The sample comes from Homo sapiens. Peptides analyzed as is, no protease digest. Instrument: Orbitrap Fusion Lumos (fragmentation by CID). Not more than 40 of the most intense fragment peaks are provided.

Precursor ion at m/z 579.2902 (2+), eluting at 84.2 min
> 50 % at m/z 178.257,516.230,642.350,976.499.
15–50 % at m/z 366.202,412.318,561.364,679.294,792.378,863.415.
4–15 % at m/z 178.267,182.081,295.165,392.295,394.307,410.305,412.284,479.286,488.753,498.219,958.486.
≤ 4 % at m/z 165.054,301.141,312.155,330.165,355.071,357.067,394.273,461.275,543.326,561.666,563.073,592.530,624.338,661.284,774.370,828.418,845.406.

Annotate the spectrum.
182.081  y1 +Y
295.165  y2 +L
366.202  y3 +A
479.286  y4 +I
642.350  y5 +Y
828.418  y7 +GE
330.165  b3 +DTI
516.230  b5 +GE
679.294  b6 +Y
792.378  b7 +I
863.415  b8 +A
976.499  b9 +L
461.275  y4-H2O
312.155  b3-H2O
498.219  b5-H2O
661.284  b6-H2O
774.370  b7-H2O
845.406  b8-H2O
958.486  b9-H2O

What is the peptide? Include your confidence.
DTIGEYIALY 0.99

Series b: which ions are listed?
b3, b5, b6, b7, b8 and b9.